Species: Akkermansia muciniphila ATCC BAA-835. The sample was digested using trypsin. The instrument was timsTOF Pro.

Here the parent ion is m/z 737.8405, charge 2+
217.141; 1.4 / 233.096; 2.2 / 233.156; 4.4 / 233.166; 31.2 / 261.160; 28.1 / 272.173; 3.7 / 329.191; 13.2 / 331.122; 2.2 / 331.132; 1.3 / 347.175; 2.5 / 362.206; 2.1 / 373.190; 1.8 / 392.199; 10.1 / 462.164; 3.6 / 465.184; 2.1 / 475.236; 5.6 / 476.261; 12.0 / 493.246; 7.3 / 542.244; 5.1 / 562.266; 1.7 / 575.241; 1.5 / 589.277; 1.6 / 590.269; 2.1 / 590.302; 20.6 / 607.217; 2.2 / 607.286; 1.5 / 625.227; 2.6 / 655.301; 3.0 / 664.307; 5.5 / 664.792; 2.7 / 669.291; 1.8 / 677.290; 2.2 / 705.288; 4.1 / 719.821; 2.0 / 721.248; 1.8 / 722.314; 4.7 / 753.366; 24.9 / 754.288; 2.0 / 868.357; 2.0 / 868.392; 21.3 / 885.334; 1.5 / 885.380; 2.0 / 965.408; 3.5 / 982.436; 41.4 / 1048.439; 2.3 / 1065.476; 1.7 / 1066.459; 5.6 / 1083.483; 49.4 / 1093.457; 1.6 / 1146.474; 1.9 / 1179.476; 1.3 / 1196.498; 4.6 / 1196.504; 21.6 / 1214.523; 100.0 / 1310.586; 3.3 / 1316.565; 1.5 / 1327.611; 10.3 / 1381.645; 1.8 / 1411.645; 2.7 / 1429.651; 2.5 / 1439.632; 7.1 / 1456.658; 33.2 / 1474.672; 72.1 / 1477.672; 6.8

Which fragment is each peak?
272.173  y2 +PR
329.191  y3 +G
476.261  y4 +F
590.302  y5 +N
753.366  y6 +Y
868.392  y7 +D
982.436  y8 +N
1083.483  y9 +T
542.244  y9 2+
1214.523  y10 +M
1327.611  y11 +I
664.307  y11 2+
261.160  b2 +FI
392.199  b3 +M
493.246  b4 +T
607.286  b5 +N
722.314  b6 +D
885.380  b7 +Y
965.408  y8-NH3
1065.476  y9-H2O
1066.459  y9-NH3
1196.504  y10-H2O
1310.586  y11-NH3
655.301  y11-H2O 2+
475.236  b4-H2O
589.277  b5-H2O
590.269  b5-NH3
705.288  b6-NH3
868.357  b7-NH3
233.166  a2
1474.672  precursor
233.096  int. MT
331.122  int. TND
462.164  int. MTND

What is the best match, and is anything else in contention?
FIMTNDYNFGPR
Certainty: 0.99

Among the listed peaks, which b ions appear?
b2, b3, b4, b5, b6 and b7.

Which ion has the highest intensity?
The peak at m/z 1214.523 is y10: the last 10 residues (MTNDYNFGPR), charge 1+.